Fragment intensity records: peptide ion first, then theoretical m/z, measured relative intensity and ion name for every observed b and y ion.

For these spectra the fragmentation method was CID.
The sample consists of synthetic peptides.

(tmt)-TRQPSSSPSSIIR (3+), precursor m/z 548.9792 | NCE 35
m/z 175.12 (180) y1; m/z 244.16 (170) b2^2+; m/z 288.20 (30) y2; m/z 308.19 (180) b3^2+;
m/z 331.22 (30) b1; m/z 336.71 (190) y6^2+; m/z 356.72 (30) b4^2+; m/z 380.22 (30) y7^2+;
m/z 400.23 (90) b5^2+; m/z 401.29 (30) y3; m/z 443.75 (80) b6^2+; m/z 487.32 (390) b2;
m/z 488.32 (100) y4; m/z 515.78 (60) y10^2+; m/z 535.79 (60) b8^2+; m/z 575.35 (130) y5;
m/z 579.31 (110) b9^2+; m/z 615.38 (50) b3; m/z 622.83 (1000) b10^2+; m/z 657.86 (30) y12^2+;
m/z 672.40 (620) y6; m/z 679.37 (830) b11^2+; m/z 712.43 (10) b4; m/z 735.91 (450) b12^2+;
m/z 759.44 (190) y7; m/z 799.46 (10) b5; m/z 846.47 (170) y8; m/z 933.50 (60) y9;
m/z 973.53 (20) b7; m/z 1030.55 (180) y10; m/z 1158.61 (30) y11; m/z 1244.64 (10) b10;
m/z 1357.73 (30) b11

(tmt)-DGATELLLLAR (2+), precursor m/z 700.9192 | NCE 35
m/z 246.16 (40) y2; m/z 345.20 (400) b1; m/z 359.24 (80) y3; m/z 402.22 (130) b2;
m/z 472.32 (160) y4; m/z 473.26 (240) b3; m/z 528.82 (10) y10^2+; m/z 574.30 (200) b4;
m/z 585.41 (120) y5; m/z 703.35 (100) b5; m/z 816.43 (690) b6; m/z 827.53 (170) y7;
m/z 928.58 (330) y8; m/z 929.51 (1000) b7; m/z 999.62 (120) y9; m/z 1042.60 (650) b8;
m/z 1056.64 (800) y10; m/z 1155.68 (330) b9; m/z 1226.72 (300) b10

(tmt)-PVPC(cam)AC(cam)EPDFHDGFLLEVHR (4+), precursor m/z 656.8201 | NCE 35
m/z 270.65 (20) y4^2+; m/z 312.18 (20) y2; m/z 327.22 (20) b1; m/z 362.53 (10) y9^3+;
m/z 383.73 (20) y6^2+; m/z 411.25 (60) y3; m/z 426.29 (340) b2; m/z 485.78 (30) y8^2+;
m/z 523.34 (50) b3; m/z 527.93 (280) y13^3+; m/z 540.29 (110) y4; m/z 543.29 (60) y9^2+;
m/z 611.82 (40) y10^2+; m/z 624.29 (250) y15^3+; m/z 647.97 (100) y16^3+; m/z 683.37 (110) b4;
m/z 685.35 (110) y11^2+; m/z 733.66 (80) y18^3+; m/z 742.87 (20) y12^2+; m/z 754.41 (200) b5;
m/z 766.46 (60) y6; m/z 770.35 (20) b11^2+; m/z 791.39 (1000) y13^2+; m/z 817.39 (80) b19^3+;
m/z 827.86 (20) b12^2+; m/z 855.92 (160) y14^2+; m/z 913.53 (20) y7; m/z 914.44 (30) b6;
m/z 929.91 (80) b14^2+; m/z 935.93 (250) y15^2+; m/z 970.55 (20) y8; m/z 971.45 (160) y16^2+;
m/z 986.45 (130) b15^2+; m/z 1042.99 (20) b16^2+; m/z 1043.49 (70) b7; m/z 1051.46 (20) y17^2+;
m/z 1107.51 (10) b17^2+; m/z 1157.05 (40) b18^2+

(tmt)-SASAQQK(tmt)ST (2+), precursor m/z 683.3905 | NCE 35
m/z 317.20 (150) b1; m/z 388.24 (140) b2; m/z 475.27 (190) b3; m/z 546.31 (140) b4;
m/z 564.36 (210) y3; m/z 580.35 (960) b7^2+; m/z 623.86 (1000) b8^2+; m/z 674.37 (740) b5;
m/z 692.41 (100) y4; m/z 802.43 (190) b6; m/z 820.47 (210) y5; m/z 891.51 (170) y6;
m/z 978.54 (250) y7; m/z 1049.58 (180) y8

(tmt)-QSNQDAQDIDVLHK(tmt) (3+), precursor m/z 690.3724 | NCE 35
m/z 257.17 (231) y2^2+; m/z 313.71 (96) y3^2+; m/z 358.23 (115) b1; m/z 363.25 (115) y4^2+;
m/z 376.28 (519) y1; m/z 420.76 (77) y5^2+; m/z 445.26 (77) b2; m/z 477.30 (250) y6^2+;
m/z 513.33 (1000) y2; m/z 534.82 (38) y7^2+; m/z 559.30 (231) b3; m/z 598.85 (38) y8^2+;
m/z 626.42 (539) y3; m/z 634.36 (212) y9^2+; m/z 725.49 (115) y4; m/z 755.91 (58) y11^2+;
m/z 802.39 (346) b5; m/z 812.93 (58) y12^2+; m/z 840.51 (289) y5; m/z 847.42 (269) b13^2+;
m/z 856.44 (192) y13^2+; m/z 873.43 (346) b6; m/z 953.60 (58) y6; m/z 1001.48 (192) b7;
m/z 1068.63 (58) y7; m/z 1116.51 (269) b8; m/z 1229.60 (38) b9; m/z 1344.62 (115) b10;
m/z 1443.69 (58) b11; m/z 1556.78 (77) b12

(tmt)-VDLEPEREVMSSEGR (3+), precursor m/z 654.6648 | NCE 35
m/z 232.14 (140) y2; m/z 329.24 (30) b1; m/z 444.27 (350) b2; m/z 448.22 (20) y4;
m/z 525.75 (180) y9^2+; m/z 535.25 (100) y5; m/z 557.35 (70) b3; m/z 590.27 (20) y10^2+;
m/z 599.32 (60) b8^2+; m/z 638.80 (1000) y11^2+; m/z 648.85 (40) b9^2+; m/z 666.29 (60) y6;
m/z 686.39 (510) b4; m/z 703.32 (20) y12^2+; m/z 714.37 (70) b10^2+; m/z 757.89 (60) b11^2+;
m/z 759.86 (600) y13^2+; m/z 765.36 (70) y7; m/z 783.45 (10) b5; m/z 801.41 (80) b12^2+;
m/z 817.38 (90) y14^2+; m/z 865.93 (610) b13^2+; m/z 894.40 (190) y8; m/z 912.49 (70) b6

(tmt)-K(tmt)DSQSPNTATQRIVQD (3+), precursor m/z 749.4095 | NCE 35
m/z 262.10 (49) y2; m/z 294.22 (49) b1^2+; m/z 315.68 (122) y5^2+; m/z 351.73 (1000) b2^2+;
m/z 361.17 (24) y3; m/z 395.25 (171) b3^2+; m/z 430.24 (49) y7^2+; m/z 459.28 (463) b4^2+;
m/z 502.79 (537) b5^2+; m/z 551.32 (49) b6^2+; m/z 587.43 (73) b1; m/z 608.34 (488) b7^2+;
m/z 621.83 (73) y11^2+; m/z 630.36 (195) y5; m/z 658.86 (244) b8^2+; m/z 694.38 (366) b9^2+;
m/z 702.46 (171) b2; m/z 729.37 (73) y13^2+; m/z 758.42 (98) y6; m/z 789.49 (49) b3;
m/z 808.94 (122) b11^2+; m/z 859.46 (390) y7; m/z 886.99 (220) b12^2+; m/z 917.55 (244) b4;
m/z 930.50 (366) y8; m/z 943.53 (317) b13^2+; m/z 993.06 (683) b14^2+; m/z 1004.58 (293) b5;
m/z 1031.55 (244) y9; m/z 1145.59 (98) y10; m/z 1215.67 (24) b7; m/z 1242.64 (488) y11;
m/z 1329.68 (122) y12; m/z 1544.77 (268) y14

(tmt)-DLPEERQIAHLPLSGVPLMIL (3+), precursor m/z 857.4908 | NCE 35
m/z 345.20 (20) b1; m/z 586.36 (110) y5; m/z 605.84 (30) b8^2+; m/z 641.35 (30) b9^2+;
m/z 684.38 (50) b4; m/z 685.43 (10) y6; m/z 709.88 (150) b10^2+; m/z 742.45 (10) y7;
m/z 766.43 (430) b11^2+; m/z 801.48 (30) y15^2+; m/z 813.42 (420) b5; m/z 814.95 (90) b12^2+;
m/z 829.49 (30) y8; m/z 871.49 (20) b13^2+; m/z 915.01 (30) b14^2+; m/z 944.05 (110) y17^2+;
m/z 993.05 (1000) b16^2+; m/z 1039.62 (80) y10; m/z 1041.58 (20) b17^2+; m/z 1098.12 (90) b18^2+;
m/z 1113.64 (10) y20^2+; m/z 1152.71 (10) y11; m/z 1163.64 (140) b19^2+; m/z 1210.66 (20) b8;
m/z 1220.19 (10) b20^2+

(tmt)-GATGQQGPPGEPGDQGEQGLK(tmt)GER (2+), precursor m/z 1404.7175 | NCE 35
m/z 459.28 (39) b3; m/z 516.30 (39) b4; m/z 644.36 (132) b5; m/z 718.44 (53) y4;
m/z 772.42 (237) b6; m/z 800.42 (13) y13^2+; m/z 829.44 (290) b7; m/z 831.52 (39) y5;
m/z 888.55 (79) y6; m/z 926.49 (39) b8; m/z 990.50 (13) y17^2+; m/z 1016.60 (145) y7;
m/z 1019.01 (26) y18^2+; m/z 1023.54 (26) b9; m/z 1080.56 (53) b10; m/z 1083.04 (26) y19^2+;
m/z 1145.65 (26) y8; m/z 1147.07 (39) y20^2+; m/z 1175.58 (79) y21^2+; m/z 1202.67 (105) y9;
m/z 1209.61 (908) b11; m/z 1253.14 (39) b22^2+; m/z 1317.66 (290) b23^2+; m/z 1330.73 (1000) y10;
m/z 1363.68 (26) b13; m/z 1445.75 (53) y11; m/z 1478.71 (960) b14; m/z 1502.78 (26) y12;
m/z 1599.83 (803) y13; m/z 1606.77 (66) b15; m/z 1663.79 (13) b16; m/z 1728.87 (39) y14;
m/z 1785.89 (39) y15; m/z 1792.83 (105) b17; m/z 1882.95 (66) y16; m/z 1920.89 (26) b18;
m/z 1977.91 (13) b19; m/z 1980.00 (105) y17

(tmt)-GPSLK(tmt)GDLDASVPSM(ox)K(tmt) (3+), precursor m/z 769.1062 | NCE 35
m/z 557.34 (742) b7^2+; m/z 613.88 (65) b8^2+; m/z 671.39 (1000) b9^2+; m/z 706.91 (97) b10^2+;
m/z 707.40 (484) y4; m/z 750.43 (355) b11^2+; m/z 799.96 (581) b12^2+; m/z 893.50 (32) y6;
m/z 964.53 (194) y7; m/z 965.52 (65) b15^2+; m/z 1010.06 (32) y15^2+; m/z 1192.64 (97) y9